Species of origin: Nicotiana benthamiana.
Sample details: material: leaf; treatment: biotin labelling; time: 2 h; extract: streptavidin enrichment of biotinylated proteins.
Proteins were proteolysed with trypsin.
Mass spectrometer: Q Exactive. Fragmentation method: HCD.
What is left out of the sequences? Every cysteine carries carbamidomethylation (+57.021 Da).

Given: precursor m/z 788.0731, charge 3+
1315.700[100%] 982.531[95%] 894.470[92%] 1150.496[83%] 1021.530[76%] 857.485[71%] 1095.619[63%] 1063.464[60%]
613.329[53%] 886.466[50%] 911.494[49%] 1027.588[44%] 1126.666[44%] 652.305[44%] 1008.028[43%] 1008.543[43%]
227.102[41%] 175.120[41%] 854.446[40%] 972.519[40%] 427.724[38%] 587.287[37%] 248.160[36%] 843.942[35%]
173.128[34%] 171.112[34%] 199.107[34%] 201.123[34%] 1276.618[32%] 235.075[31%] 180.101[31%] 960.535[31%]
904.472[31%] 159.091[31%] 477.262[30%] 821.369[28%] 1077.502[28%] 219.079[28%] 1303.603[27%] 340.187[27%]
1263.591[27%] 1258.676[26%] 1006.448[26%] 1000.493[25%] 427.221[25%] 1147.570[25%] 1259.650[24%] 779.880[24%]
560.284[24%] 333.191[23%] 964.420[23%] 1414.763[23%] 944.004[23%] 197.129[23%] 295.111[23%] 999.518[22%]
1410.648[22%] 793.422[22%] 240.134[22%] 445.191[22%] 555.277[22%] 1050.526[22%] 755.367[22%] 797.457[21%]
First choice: ISM(+15.99)AGVTTGNVGYLANAIHEVTK (99%)
Modifications: oxidation on M3; Calculated monoisotopic mass: 2361.1998 Da; Bond coverage: 16 of 22; From protein: Aspartate aminotransferase (LOC107801037, A0A1S4AT92); Residues: 401-423; Residues the ladder does not order: I1-S2, G9-N10, A17-I18, H19-V21, T22-K23
Annotated peaks:
248.160: y2 +TK
613.329: y5 +HEV
797.457: y7 +AI
911.494: y8 +N
982.531: y9 +A
1095.619: y10 +L
1258.676: y11 +Y
1315.700: y12 +G
1414.763: y13 +V
793.422: y15++ +GN
843.942: y16++ +T
894.470: y17++ +T
944.004: y18++ +V
972.519: y19++ +G
1008.028: y20++ +A
201.123: b2 +IS
999.518: y20-NH3++
173.128: a2